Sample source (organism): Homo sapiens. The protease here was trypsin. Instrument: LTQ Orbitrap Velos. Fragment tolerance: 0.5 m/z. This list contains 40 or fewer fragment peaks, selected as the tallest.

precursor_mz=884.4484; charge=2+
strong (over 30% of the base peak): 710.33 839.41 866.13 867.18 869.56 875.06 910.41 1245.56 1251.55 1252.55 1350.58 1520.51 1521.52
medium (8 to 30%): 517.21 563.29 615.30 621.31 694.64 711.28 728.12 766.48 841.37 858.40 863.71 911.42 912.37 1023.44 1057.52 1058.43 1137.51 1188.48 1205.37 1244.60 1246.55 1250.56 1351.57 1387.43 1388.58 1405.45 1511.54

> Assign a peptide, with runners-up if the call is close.
SGC(cam)IVNNLAEFTVDPK(+4) (confidence 0.99)

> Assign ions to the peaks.
563.29 -> y5; 710.33 -> y6; 839.41 -> y7; 910.41 -> y8; 1023.44 -> y9; 1137.51 -> y10; 1251.55 -> y11; 1350.58 -> y12; 517.21 -> b5; 858.40 -> b8; 1058.43 -> b10; 1205.37 -> b11; 1520.51 -> b14; 728.12 -> b7-NH3; 841.37 -> b8-NH3; 1188.48 -> b11-NH3; 875.06 -> prec-H2O++; 711.28 -> y6 M+1; 1252.55 -> y11 M+1; 1351.57 -> y12 M+1; 1521.52 -> b14 M+1

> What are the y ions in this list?
y5, y6, y7, y8, y9, y10, y11 and y12.